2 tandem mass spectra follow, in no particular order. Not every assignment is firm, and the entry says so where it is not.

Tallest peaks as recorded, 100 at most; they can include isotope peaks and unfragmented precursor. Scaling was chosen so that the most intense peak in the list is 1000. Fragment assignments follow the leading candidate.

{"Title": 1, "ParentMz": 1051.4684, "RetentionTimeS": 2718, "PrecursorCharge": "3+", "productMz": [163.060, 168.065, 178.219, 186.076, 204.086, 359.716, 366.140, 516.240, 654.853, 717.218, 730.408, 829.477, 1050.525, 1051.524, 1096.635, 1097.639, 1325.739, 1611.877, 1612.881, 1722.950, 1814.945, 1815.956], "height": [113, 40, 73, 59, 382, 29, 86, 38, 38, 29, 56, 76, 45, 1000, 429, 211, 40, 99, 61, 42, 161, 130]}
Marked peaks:
* 730.408 = y7
* 829.477 = y8 +V
* 1096.635 = y11 +PGI
* 1325.739 = y13 +TQ
* 516.240 = b5
* 168.065 = oxonium HexNAc-2H2O
* 186.076 = oxonium HexNAc-H2O
* 204.086 = oxonium HexNAc
* 366.140 = oxonium HexHexNAc
* 1611.877 = Y0
* 1814.945 = Y1
* 1097.639 = y11 13C
* 1612.881 = Y0 13C
* 1815.956 = Y1 13C
Putative peptide: AN[Glycan:HexNAc2Hex7]TTQPGIVEGGQVLK [0.90]

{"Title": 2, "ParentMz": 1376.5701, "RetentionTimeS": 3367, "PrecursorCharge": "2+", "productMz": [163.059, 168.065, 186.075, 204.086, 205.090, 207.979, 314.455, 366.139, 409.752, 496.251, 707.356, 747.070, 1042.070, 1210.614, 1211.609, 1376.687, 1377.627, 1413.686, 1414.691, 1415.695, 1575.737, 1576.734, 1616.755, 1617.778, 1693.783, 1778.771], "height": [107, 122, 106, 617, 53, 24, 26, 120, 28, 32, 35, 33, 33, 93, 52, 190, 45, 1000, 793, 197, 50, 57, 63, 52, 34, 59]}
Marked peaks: nothing assigned
Putative peptide: no peptide assigned

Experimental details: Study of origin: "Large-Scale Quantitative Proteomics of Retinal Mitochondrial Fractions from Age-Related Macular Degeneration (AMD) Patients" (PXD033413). The analysed material came from Homo sapiens. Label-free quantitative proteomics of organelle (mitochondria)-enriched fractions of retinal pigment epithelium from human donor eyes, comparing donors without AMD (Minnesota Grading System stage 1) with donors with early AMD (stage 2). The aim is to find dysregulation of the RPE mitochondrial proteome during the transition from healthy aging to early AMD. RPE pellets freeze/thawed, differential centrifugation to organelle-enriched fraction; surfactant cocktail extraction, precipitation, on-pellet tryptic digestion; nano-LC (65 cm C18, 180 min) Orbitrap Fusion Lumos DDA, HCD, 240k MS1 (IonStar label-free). The sample: material: retinal pigment epithelium, organelle-enriched fraction; clinical group: no AMD (Minnesota Grading System stage 1). Proteins were digested with trypsin. Tandem mass spectra were obtained on Orbitrap Fusion Lumos.